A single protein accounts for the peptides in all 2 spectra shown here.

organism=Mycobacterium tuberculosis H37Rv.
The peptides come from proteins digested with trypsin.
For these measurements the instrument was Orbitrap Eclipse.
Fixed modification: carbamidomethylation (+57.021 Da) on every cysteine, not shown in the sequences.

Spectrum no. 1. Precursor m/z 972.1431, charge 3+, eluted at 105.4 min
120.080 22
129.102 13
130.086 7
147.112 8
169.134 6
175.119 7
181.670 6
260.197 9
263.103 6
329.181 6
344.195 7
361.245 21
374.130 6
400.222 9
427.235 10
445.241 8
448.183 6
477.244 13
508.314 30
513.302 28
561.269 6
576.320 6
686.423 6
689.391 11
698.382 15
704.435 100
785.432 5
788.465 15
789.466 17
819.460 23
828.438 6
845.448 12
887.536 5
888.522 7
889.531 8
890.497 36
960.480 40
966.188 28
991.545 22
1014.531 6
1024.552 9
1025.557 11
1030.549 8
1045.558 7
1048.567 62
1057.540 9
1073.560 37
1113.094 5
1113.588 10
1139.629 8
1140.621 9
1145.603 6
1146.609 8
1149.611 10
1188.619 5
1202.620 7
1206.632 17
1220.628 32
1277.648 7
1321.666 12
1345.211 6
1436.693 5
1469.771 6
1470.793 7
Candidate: KAEALGQFDLFGSNDDGTGTADPVFTIK, probability 99%
Assigned peaks: 120.080 = imm F, 129.102 = y1-H2O, 130.086 = y1-NH3, 147.112 = y1, 260.197 = y2, 263.103 = internal FD, 329.181 = b3, 344.195 = internal PVF, 361.245 = y3, 374.130 = internal GSND, 400.222 = b4, 445.241 = internal PVFT, 448.183 = internal GQFD, 508.314 = y4, 513.302 = b5, 686.423 = y6-H2O, 698.382 = b7, 704.435 = y6, 819.460 = y7, 845.448 = b8, 890.497 = y8, 960.480 = b9, 991.545 = y9, 1030.549 = y10-H2O, 1048.567 = y10, 1073.560 = b10, 1149.611 = y11, 1188.619 = y12-H2O, 1202.620 = b11-H2O, 1206.632 = y12, 1220.628 = b11, 1277.648 = b12, 1321.666 = y13, 1436.693 = y14

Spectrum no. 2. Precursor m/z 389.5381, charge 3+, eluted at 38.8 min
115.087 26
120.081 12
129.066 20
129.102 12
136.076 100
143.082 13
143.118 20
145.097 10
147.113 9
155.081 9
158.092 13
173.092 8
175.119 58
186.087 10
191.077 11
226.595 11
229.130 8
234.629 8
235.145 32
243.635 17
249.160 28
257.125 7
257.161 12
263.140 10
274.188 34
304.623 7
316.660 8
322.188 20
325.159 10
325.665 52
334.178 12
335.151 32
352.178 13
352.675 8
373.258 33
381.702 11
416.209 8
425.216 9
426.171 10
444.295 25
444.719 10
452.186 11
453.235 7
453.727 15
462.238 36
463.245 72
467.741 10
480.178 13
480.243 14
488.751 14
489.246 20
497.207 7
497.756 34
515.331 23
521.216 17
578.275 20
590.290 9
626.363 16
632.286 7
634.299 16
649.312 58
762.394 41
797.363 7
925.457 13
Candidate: AAVYLADCRK, probability 99%
Assigned peaks: 115.087 = a2, 129.102 = y1-H2O, 136.076 = imm Y, 143.082 = b2, 147.113 = y1, 325.159 = y5++, 334.178 = internal AVY, 381.702 = y6++, 463.245 = y3, 578.275 = y4, 632.286 = y5-NH3, 649.312 = y5, 762.394 = y6, 925.457 = y7

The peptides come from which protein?
DNA polymerase III subunit alpha (dnaE1, P9WNT7).

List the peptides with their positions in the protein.
AAVYLADCRK (824-833), KAEALGQFDLFGSNDDGTGTADPVFTIK (940-967).

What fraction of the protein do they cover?
38 of 1184 residues; coverage 3%.